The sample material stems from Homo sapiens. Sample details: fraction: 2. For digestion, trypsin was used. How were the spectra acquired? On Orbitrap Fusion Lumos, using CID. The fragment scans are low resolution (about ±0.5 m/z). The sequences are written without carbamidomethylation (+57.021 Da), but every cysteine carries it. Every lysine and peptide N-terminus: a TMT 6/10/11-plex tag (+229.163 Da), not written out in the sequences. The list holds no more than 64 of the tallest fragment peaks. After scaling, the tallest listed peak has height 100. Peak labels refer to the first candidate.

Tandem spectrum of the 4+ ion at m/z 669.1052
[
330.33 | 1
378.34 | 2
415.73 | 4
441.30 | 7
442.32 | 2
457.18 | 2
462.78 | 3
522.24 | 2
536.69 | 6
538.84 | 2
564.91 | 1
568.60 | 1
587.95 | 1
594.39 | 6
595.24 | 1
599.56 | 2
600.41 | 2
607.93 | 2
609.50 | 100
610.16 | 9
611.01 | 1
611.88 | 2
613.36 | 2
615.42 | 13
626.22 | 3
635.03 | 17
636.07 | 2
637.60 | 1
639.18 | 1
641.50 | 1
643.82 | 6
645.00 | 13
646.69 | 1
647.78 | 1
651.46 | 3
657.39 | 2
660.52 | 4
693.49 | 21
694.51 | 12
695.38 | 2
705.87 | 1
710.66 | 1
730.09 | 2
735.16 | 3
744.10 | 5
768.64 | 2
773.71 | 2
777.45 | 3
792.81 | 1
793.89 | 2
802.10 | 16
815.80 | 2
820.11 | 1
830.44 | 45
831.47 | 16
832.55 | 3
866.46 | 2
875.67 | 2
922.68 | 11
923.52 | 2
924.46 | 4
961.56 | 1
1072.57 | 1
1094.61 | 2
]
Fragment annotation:
y(8)(2+)	415.73
b(2)-H2O	441.30
b(2)-H2O M+1	442.32
y(9)(2+)	594.39
b(10)-H2O(2+)	635.03
b(10)(2+)	643.82
y(10)(2+)	645.00
b(11)(2+)	693.49
y(12)(2+)	730.09
b(12)(2+)	744.10
y(13)(2+)	773.71
b(5)	777.45
y(14)(2+)	802.10
y(8)	830.44
y(8) M+1	831.47
y(15)(2+)	875.67
b(13)(2+)	922.68
b(6)	924.46
Putative IDs:
  NDFGNFFGSAVTKPSSSVTPR (99%)
Elemental formula: C114[13C]8H187N29[15N]2O36
Monoisotopic mass: 2672.3964 Da
Cleavages seen: 9 of 20